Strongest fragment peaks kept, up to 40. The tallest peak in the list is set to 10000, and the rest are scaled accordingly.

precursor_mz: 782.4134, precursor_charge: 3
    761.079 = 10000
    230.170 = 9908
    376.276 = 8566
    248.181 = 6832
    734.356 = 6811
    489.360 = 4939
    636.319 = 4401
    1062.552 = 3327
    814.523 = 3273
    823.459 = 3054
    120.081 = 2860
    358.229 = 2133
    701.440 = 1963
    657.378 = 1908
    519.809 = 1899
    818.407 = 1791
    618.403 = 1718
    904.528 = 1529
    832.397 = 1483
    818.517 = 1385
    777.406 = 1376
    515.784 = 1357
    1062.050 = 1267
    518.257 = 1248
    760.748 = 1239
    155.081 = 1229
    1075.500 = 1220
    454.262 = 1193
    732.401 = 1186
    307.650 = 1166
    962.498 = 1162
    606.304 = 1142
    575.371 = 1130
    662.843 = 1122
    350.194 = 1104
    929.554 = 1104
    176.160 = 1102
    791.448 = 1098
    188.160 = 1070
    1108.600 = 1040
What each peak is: 376.276 [y1 +K[+229.1629]], 489.360 [y2 +L], 618.403 [y3 +E], 358.229 [b1 +[+229.1629]-Q], 636.319 [b3 +YD], 518.257 [b7(2+)], 734.356 [b11(2+)], 701.440 [y4-CH4SO], 814.523 [y5-CH4SO], 929.554 [y6-CH4SO], 1075.500 [b8-NH3], 761.079 [precursor-CH4SO(3+)], 120.081 [immonium F], 230.170 [intact tag]
Best hit: [+229.1629]-QYDAGRDGFIDLM[+15.9949]ELK[+229.1629], very likely
Molecular formula: C98[13C]8H167N23[15N]2O32S; Theoretical neutral mass: 2344.2139 Da; Precursor error: +1.9 ppm; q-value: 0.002; Order not shown by the fragments: Y2-D3, A4-D7, G8-D11, L12-M13

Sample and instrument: The specimen is from Homo sapiens. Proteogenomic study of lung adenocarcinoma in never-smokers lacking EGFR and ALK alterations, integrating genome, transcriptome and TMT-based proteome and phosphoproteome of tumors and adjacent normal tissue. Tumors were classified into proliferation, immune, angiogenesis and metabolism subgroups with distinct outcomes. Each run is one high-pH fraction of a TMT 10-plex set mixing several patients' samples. The protease used was trypsin. Run on Q Exactive, fragmented with HCD.